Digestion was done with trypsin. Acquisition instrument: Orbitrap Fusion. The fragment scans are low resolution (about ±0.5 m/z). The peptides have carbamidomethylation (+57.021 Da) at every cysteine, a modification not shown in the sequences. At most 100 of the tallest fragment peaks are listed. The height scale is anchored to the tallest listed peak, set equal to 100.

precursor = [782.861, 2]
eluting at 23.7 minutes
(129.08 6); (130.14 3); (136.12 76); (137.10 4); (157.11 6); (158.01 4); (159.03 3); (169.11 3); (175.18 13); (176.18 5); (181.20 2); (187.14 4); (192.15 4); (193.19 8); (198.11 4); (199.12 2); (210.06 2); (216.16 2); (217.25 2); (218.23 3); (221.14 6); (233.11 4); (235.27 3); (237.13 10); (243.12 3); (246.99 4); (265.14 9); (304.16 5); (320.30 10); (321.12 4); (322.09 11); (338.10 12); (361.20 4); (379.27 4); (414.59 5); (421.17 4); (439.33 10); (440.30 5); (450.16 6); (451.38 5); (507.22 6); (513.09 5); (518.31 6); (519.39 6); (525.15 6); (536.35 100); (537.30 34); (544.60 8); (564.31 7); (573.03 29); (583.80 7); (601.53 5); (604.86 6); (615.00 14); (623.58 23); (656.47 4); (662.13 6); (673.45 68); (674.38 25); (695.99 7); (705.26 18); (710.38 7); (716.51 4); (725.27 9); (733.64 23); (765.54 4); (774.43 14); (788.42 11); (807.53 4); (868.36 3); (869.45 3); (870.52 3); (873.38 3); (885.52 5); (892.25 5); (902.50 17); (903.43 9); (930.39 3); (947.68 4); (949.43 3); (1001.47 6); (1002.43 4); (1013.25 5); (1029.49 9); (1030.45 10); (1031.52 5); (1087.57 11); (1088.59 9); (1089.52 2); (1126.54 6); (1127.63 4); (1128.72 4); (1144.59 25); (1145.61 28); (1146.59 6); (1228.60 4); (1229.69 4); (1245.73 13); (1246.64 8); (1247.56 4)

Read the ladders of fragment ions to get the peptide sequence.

Precursor m/z 782.861, charge 2+, neutral mass 1563.707 Da.

y series from the C-terminal end, starting value H2O + H+ (19.018):
y1 175.18: +156.16 = R
y3 439.33: +264.15 = possibly T + Y (order not shown)
y4 536.35: +97.02 = P
y5 673.45: +137.10 = H
y6 788.42: +114.97 = D
y7 902.50: +114.08 = N
y8 1030.45: +127.95 = K/Q
y9 1087.57: +57.12 = G
y10 1144.59: +57.02 = G
y11 1245.73: +101.14 = T
Between the last y ion and the whole peptide (MH+): 318.98 = possibly R + Y (order not shown)

From the N-terminus, the b series, with one proton (1.007) as its origin:
b 320.30: +319.29 = possibly R + Y (order not shown)
b 1029.49: +709.19 = an unassigned stretch

Putting the steps together: [319.29]TGG(K/Q)NDHP[264.15]R. This is not a full sequence.

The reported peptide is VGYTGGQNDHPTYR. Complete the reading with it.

VGY accounts for the 319.29 gap (calc. 319.153).
TY accounts for the 264.15 gap (calc. 264.111).
Total: 1563.707 Da calculated, 1563.707 Da from the precursor.

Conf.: high
What each peak is:
  175.18 y1
  439.33 y3
  536.35 y4
  673.45 y5
  788.42 y6
  902.50 y7
  1030.45 y8
  1087.57 y9
  544.60 y9++
  1144.59 y10
  573.03 y10++
  1245.73 y11
  623.58 y11++
  733.64 y13++
  320.30 b3
  1029.49 b10
  519.39 y4-NH3
  656.47 y5-NH3
  885.52 y7-NH3
  1228.60 y11-NH3
  129.08 a2
  1001.47 a10
  136.12 Y immonium
  537.30 y4 13C
  674.38 y5 13C
  903.43 y7 13C
  1031.52 y8 13C
  1088.59 y9 13C
  1229.69 y11-NH3 13C
  1246.64 y11 13C